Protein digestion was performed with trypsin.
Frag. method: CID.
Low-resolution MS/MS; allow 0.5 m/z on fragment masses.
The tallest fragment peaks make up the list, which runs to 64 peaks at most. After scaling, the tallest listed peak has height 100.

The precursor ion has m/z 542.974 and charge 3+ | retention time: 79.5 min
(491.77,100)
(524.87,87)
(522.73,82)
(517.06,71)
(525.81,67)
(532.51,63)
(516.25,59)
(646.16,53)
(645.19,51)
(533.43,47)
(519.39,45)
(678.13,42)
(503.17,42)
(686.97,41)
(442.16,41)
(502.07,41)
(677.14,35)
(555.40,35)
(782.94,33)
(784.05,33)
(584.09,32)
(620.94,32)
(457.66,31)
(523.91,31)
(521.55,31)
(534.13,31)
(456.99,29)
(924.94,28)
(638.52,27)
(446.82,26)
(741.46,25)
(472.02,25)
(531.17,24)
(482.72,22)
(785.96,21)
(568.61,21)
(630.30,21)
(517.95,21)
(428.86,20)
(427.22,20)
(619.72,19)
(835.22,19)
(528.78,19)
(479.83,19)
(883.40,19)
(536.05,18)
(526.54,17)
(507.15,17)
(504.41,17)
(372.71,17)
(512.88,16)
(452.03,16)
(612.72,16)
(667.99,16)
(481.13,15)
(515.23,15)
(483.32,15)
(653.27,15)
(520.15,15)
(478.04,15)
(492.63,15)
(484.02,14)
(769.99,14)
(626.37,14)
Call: (cam)-ATQLLEGLVQELQK [speculative]
Interpreted peaks: 491.77 is b9 2+, 522.73 is y9 2+, 517.06 is y4, 645.19 is y5, 442.16 is b8 2+, 677.14 is b12 2+, 584.09 is b5, 457.66 is y8 2+, 517.95 is y4 iso1, 883.40 is b8, 372.71 is y6 2+